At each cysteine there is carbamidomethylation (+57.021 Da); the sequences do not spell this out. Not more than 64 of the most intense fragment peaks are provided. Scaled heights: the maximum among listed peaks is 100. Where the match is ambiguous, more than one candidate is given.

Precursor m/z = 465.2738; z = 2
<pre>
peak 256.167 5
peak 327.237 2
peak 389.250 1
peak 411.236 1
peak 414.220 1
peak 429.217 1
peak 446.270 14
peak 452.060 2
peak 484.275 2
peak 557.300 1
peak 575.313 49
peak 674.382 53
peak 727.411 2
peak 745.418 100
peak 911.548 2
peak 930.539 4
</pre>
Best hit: ALAVEGK[hydroxyisobutyryl]R - highly likely
Precursor error: -1.2 ppm
Backbone bonds with an ion: 5 of 7
Fragment ions: {"256.167": "b3", "389.250": "y2", "446.270": "y3", "484.275": "b5", "557.300": "y4-H2O", "575.313": "y4", "674.382": "y5", "727.411": "y6-H2O", "745.418": "y6"}

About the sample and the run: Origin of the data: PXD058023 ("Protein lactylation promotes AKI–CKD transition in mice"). The sample analysed here came from Mus musculus. Sample conditions: material: kidney. Digestion protease: trypsin. The experiment used timsTOF Pro as its mass spectrometer. These are deconvoluted peaks, so an ion of higher charge, the precursor included, can appear at its 1+ m/z.